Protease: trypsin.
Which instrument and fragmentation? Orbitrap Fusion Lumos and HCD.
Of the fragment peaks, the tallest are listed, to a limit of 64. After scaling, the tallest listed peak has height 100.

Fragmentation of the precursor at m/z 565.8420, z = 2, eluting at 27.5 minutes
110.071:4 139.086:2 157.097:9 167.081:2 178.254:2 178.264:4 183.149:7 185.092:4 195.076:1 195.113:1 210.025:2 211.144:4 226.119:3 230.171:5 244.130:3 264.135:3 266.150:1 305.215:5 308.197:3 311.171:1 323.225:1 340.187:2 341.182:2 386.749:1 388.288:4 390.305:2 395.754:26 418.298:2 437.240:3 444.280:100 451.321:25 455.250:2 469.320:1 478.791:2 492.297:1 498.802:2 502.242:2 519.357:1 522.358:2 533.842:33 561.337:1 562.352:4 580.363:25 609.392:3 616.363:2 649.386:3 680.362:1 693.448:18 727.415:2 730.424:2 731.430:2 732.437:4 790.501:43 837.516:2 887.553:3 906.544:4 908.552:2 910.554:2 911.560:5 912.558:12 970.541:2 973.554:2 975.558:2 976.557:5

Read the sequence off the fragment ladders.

For the precursor at m/z 565.8420 in charge state 2+, the neutral mass is 1129.669 Da.

y-ion series, C-terminus onward, starting at 19.018 (water plus a proton):
y1 451.321: +432.303 = K(+304.21)
y2 580.363: +129.042 = E
y3 693.448: +113.085 = L/I
y4 790.501: +97.053 = P
y5 887.553: +97.052 = P
Difference between MH+ and the last y ion: 243.12 = possibly R + S (order not shown)

b series, read from the N-terminus, beginning at a proton (1.007):
b? 157.097: +156.090 = possibly R, or G + V (order not shown)
b? 244.130: +87.033 = S
b? 341.182: +97.052 = P
b? 680.362: +339.180 = a gap, not read here
MH+ minus water minus the last b ion: 432.30 = K(+304.21)

From these steps alone: [156.090 Da]SPPLEK(+304.21). Mass does not tell L from I, so L stands for either.

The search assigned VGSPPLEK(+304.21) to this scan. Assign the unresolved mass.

- VG: calculated 156.090, observed 156.090
Its calculated mass is 1129.667 Da, and the precursor gives 1129.669.

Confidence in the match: near certain, 99%
Fragment assignments: y1 (451.321), y2 (580.363), y3 (693.448), y4 (790.501), y4²⁺ (395.754), y5 (887.553), y5²⁺ (444.280), b2 (157.097), b3 (244.130), b4 (341.182), b7 (680.362), y2-H2O (562.352), y4-H2O²⁺ (386.749), y6-H2O²⁺ (478.791), b2-H2O (139.086), b3-H2O (226.119), int SP-H2O (167.081), int PL-CO (183.149), int SP (185.092), int PP (195.113), int PL (211.144), int PPL (308.197), int PLE (340.187), int PPLE (437.240), intact tag (305.215)